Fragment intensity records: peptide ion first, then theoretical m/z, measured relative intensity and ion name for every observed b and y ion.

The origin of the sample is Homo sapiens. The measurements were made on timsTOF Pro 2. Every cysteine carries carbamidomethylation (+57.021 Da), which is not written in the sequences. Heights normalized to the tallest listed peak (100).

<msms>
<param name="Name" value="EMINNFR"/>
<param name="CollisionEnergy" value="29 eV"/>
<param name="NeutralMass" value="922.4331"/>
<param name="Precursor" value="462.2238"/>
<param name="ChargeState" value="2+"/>
<productMz>322.187 374.174 436.230 550.273 663.357 794.398</productMz>
<intensity>83 41 63 100 57 31</intensity>
<assignment>"y2" "b3" "y3" "y4" "y5" "y6"</assignment>
</msms>

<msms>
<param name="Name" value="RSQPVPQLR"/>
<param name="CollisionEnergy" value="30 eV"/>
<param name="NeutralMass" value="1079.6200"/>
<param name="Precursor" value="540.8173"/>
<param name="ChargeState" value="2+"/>
<productMz>372.199 513.314 568.320 709.436 793.432 837.494 906.516 924.526</productMz>
<intensity>85 99 74 71 71 57 45 100</intensity>
<assignment>"b3" "y4" "b5" "y6" "b7" "y7" "b8" "y8"</assignment>
</msms>

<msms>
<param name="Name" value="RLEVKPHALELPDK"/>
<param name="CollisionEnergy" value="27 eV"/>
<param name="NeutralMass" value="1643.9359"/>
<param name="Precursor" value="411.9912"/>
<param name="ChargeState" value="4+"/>
<productMz>359.193 430.759 522.819 587.341 626.398 785.440</productMz>
<intensity>73 99 64 100 48 54</intensity>
<assignment>"y3" "b7++" "b9++" "b10++" "b5" "y7"</assignment>
</msms>

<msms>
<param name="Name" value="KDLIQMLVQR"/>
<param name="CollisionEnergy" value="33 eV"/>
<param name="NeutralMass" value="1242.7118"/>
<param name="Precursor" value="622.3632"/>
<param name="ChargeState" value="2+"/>
<productMz>303.178 402.246 470.297 515.330 598.356 646.370 774.429 842.480 887.513 1000.597 1115.624</productMz>
<intensity>58 15 51 42 42 14 100 39 59 45 28</intensity>
<assignment>"y2" "y3" "b4" "y4" "b5" "y5" "y6" "b7" "y7" "y8" "y9"</assignment>
</msms>

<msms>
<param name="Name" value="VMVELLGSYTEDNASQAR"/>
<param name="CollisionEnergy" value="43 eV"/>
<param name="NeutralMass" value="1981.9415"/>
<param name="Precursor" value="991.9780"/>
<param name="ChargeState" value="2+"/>
<productMz>374.215 459.227 461.247 572.311 646.327 685.395 742.417 761.354 829.449 890.396 991.444 992.512 1093.560 1154.507 1241.539 1298.561 1411.645 1522.709 1524.729 1609.741 1653.771</productMz>
<intensity>44 49 50 78 48 48 55 48 41 100 58 54 28 36 13 66 43 17 18 15 15</intensity>
<assignment>"y3" "b4" "y4" "b5" "y6" "b6" "b7" "y7" "b8" "y8" "y9" "b9" "b10" "y10" "y11" "y12" "y13" "b14" "y14" "b15" "y15"</assignment>
</msms>

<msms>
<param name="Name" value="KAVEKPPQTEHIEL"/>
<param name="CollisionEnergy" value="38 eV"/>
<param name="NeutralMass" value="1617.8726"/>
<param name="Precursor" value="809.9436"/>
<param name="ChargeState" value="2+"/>
<productMz>428.250 511.287 556.345 653.398 878.509 1063.542 1191.637 1245.659</productMz>
<intensity>100 56 46 25 61 72 39 61</intensity>
<assignment>"b4" "y4" "b5" "b6" "b8" "y9" "y10" "b11"</assignment>
</msms>

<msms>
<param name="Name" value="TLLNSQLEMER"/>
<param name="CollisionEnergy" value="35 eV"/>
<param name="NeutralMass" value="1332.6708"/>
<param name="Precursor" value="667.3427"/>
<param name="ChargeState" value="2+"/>
<productMz>215.139 435.202 442.266 564.245 657.357 677.329 805.387 892.419 1006.462 1119.546</productMz>
<intensity>54 100 48 56 32 83 50 12 22 57</intensity>
<assignment>"b2" "y3" "b4" "y4" "b6" "y5" "y6" "y7" "y8" "y9"</assignment>
</msms>

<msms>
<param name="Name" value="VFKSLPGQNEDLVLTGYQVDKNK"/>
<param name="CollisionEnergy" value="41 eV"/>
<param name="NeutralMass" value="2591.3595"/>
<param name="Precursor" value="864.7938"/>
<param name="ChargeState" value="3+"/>
<productMz>247.144 261.156 375.239 389.251 447.738 462.271 476.248 486.269 504.278 526.772 575.355 583.314 603.346 608.304 632.848 664.846 689.390 714.380 731.405 746.904 811.425 857.488 868.447 894.468 932.476 951.489 960.987 995.518 1009.513 1052.537 1066.055 1100.573 1109.571 1165.621 1166.613 1173.619 1215.600 1247.153 1264.690 1328.684 1427.753 1540.837</productMz>
<intensity>19 26 15 20 39 36 27 27 25 17 61 32 2 40 21 23 22 29 14 30 3 16 2 35 29 10 22 26 100 21 21 26 51 22 15 15 14 18 20 14 33 2</intensity>
<assignment>"b2" "y2" "b3" "y3" "y7++" "b4" "y8++" "b9++" "y4" "y9++" "b5" "y10++" "y5" "b11++" "y11++" "b12++" "y12++" "b13++" "y6" "y13++" "y14++" "b8" "y15++" "y7" "y16++" "y8" "y17++" "b18++" "y18++" "y9" "y19++" "b10" "y20++" "y10" "b21++" "y21++" "b11" "y22++" "y11" "b12" "b13" "b14"</assignment>
</msms>

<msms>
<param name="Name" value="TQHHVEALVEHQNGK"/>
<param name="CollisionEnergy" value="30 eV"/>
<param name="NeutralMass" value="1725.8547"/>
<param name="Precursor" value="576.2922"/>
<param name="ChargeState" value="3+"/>
<productMz>366.675 406.206 641.320 680.852 749.381 803.379 811.406 916.464</productMz>
<intensity>100 90 73 88 55 40 61 45</intensity>
<assignment>"b6++" "y7++" "b11++" "y12++" "y13++" "b7" "y7" "b8"</assignment>
</msms>

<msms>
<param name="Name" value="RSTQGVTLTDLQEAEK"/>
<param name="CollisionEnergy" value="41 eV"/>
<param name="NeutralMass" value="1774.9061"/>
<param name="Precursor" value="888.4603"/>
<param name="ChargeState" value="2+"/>
<productMz>345.188 629.337 832.405 843.468 944.516 1059.543</productMz>
<intensity>97 66 70 96 28 100</intensity>
<assignment>"b3" "b6" "y7" "b8" "b9" "b10"</assignment>
</msms>